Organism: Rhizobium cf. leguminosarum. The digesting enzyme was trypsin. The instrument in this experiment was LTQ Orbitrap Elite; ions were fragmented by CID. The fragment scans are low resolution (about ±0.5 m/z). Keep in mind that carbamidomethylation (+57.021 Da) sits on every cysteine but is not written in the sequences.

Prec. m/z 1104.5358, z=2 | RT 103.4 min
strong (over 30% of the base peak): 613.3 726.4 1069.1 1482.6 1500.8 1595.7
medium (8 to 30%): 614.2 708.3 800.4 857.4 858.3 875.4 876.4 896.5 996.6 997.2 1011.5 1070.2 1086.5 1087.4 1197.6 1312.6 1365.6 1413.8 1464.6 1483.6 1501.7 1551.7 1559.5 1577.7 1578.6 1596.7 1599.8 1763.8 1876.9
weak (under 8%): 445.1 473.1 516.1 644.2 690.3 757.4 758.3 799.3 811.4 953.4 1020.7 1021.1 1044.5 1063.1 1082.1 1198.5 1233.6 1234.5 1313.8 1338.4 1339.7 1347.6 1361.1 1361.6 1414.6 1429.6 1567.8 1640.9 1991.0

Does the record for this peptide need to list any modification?
No, none.

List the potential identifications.
AECTFVSTDWDGIIPALNAK
How sure: very high
Other contenders: -

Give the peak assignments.
516.1	y(5)
613.3	y(6)
614.2	y(6) isotope
690.3	b(6)-H2O
708.3	b(6)
726.4	y(7)
800.4	y(15)++
896.5	b(8) or y(9)
1011.5	y(10) or b(9)
1069.1	y(19)++
1197.6	y(11) or b(10)
1312.6	y(12) or b(11)
1413.8	y(13)
1464.6	b(13)-H2O
1482.6	b(13)
1483.6	b(13) isotope
1500.8	y(14)
1501.7	y(14) isotope
1567.8	a(14)
1577.7	b(14)-H2O
1578.6	b(14)-H2O isotope
1595.7	b(14)
1596.7	b(14) isotope
1599.8	y(15)
1763.8	b(16)
1876.9	b(17)

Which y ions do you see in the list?
y5, y6, y7, y13, y14, y15 and y19.

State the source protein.
Amino acid ABC transporter (B5P46_20830, A0A4V1P1K4, Rhizobium leguminosarum), residues 67 to 86; number of other genes with the same peptide: 5.

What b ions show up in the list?
b6, b13, b14, b16 and b17.